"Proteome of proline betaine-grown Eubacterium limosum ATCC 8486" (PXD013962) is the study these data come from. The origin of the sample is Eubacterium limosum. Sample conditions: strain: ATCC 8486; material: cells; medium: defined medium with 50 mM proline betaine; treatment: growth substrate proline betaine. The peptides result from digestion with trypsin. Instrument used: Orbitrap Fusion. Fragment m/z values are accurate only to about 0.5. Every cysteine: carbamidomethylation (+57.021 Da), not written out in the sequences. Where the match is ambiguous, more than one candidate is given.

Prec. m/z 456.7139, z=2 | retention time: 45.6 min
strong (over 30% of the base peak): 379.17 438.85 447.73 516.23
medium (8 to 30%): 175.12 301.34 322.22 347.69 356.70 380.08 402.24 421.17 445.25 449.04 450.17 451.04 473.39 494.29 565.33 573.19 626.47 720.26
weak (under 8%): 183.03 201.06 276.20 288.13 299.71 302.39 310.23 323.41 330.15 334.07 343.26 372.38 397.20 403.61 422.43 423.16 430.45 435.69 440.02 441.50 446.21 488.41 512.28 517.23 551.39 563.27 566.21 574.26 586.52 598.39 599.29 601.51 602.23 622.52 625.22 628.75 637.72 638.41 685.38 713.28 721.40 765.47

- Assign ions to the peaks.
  {"175.12": "y1", "183.03": "b2-H2O", "201.06": "b2", "322.22": "y2", "330.15": "b3-H2O", "356.70": "y6++", "379.17": "y3", "380.08": "y3 M+1", "445.25": "b4-H2O", "446.21": "b4-H2O M+1", "447.73": "precursor-H2O++", "450.17": "y4", "516.23": "b5-H2O", "517.23": "b5-H2O M+1", "565.33": "y5", "566.21": "y5 M+1", "573.19": "b6-H2O", "574.26": "b6-H2O M+1", "720.26": "b7-H2O", "721.40": "b7-H2O M+1"}

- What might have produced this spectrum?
  EAFDAGFR
Match confidence: very high
Alternative assignments: none close

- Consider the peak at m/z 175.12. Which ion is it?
  m/z 175.12 = y1; the last residue (R), charge 1+.

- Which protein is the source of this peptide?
  CO-methylating acetyl-CoA synthase (acsB, A0AAC9W319), residues 418 to 425; number of other genes with the same peptide: 1.

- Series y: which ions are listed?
  y1, y2, y3, y4, y5 and y6.